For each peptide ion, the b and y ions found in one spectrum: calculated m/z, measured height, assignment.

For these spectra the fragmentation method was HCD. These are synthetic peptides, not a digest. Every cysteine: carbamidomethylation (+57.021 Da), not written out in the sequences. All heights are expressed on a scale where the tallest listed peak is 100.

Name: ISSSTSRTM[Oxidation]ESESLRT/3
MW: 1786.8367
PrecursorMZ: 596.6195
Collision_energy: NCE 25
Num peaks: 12
201.123 24 b2
476.283 2 y4
605.325 1 y5
613.296 2 y10++
656.812 9 y11++
692.357 2 y6
707.336 13 y12++
719.368 1 b7
750.852 19 y13++
794.368 100 y14++
821.400 1 y7
837.884 89 y15++

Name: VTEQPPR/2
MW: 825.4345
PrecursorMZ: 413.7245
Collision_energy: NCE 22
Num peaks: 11
175.119 5 y1
201.123 46 b2
272.172 3 y2
313.666 10 y5++
330.166 3 b3
364.190 19 y6++
369.224 81 y3
458.225 15 b4
497.283 40 y4
626.326 100 y5
727.373 49 y6

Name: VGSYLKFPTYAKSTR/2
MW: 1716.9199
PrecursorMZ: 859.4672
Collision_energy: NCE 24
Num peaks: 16
175.119 3 y1
244.129 3 b3
363.199 3 y3
407.193 6 b4
520.277 22 b5
599.833 15 y10++
648.372 21 b6
656.375 8 y11++
737.906 7 y12++
781.422 11 y13++
795.440 49 b7
809.933 10 y14++
923.495 100 y8
1070.563 80 y9
1198.658 32 y10
1311.742 7 y11

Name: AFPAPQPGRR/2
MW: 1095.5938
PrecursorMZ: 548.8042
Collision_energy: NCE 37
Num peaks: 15
175.119 23 y1
219.113 13 b2
307.180 1 y5++
316.166 12 b3
355.706 59 y6++
387.203 2 b4
391.225 13 y7++
439.751 100 y8++
485.294 18 y4
513.286 14 y9++
613.353 3 y5
710.406 28 y6
781.443 7 y7
878.495 19 y8
922.489 3 b9

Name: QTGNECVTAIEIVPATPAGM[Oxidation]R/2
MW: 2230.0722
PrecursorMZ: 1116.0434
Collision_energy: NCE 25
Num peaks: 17
530.221 2 b5
547.266 16 y5
648.313 3 y6
789.320 7 b7
816.403 100 y8
915.472 22 y9
961.404 7 b9
1028.556 7 y10
1074.488 11 b10
1157.598 24 y11
1203.531 6 b11
1270.682 11 y12
1316.615 10 b12
1341.719 9 y13
1415.683 25 b13
1442.767 15 y14
1541.836 2 y15

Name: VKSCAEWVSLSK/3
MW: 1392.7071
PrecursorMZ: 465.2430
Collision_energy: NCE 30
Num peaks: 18
147.113 13 y1
228.171 7 b2
234.145 50 y2
267.168 2 y5++
273.639 1 b5++
338.160 2 b6++
347.229 16 y3
360.208 3 y6++
431.200 3 b7++
434.261 100 y4
533.329 58 y5
546.270 9 b5
647.827 5 y11++
675.313 24 b6
719.409 37 y6
848.451 5 y7
861.392 16 b7
919.488 3 y8

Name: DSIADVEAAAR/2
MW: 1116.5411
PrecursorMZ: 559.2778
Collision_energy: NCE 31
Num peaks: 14
175.119 10 y1
203.066 12 b2
246.156 3 y2
316.150 18 b3
317.193 5 y3
387.187 7 b4
388.230 15 y4
458.248 2 y9++
502.214 5 b5
517.273 32 y5
616.341 31 y6
731.368 64 y7
802.405 100 y8
915.489 7 y9

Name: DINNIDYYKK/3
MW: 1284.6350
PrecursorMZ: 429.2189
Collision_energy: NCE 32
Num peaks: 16
147.113 66 y1
229.118 35 b2
275.208 40 y2
301.171 15 y4++
343.161 10 b3
358.684 5 y5++
415.226 12 y6++
438.271 32 y3
457.204 13 b4
472.248 19 y7++
529.269 18 y8++
570.272 3 b9++
601.334 40 y4
716.361 100 y5
829.445 36 y6
943.488 13 y7

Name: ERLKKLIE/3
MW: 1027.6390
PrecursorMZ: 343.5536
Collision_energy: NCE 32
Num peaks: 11
148.060 100 y1
261.145 6 y2
286.151 25 b2
328.216 30 b5++
384.758 44 b6++
399.235 6 b3
441.300 11 b7++
502.324 5 y4
527.330 36 b4
655.425 40 b5
768.509 17 b6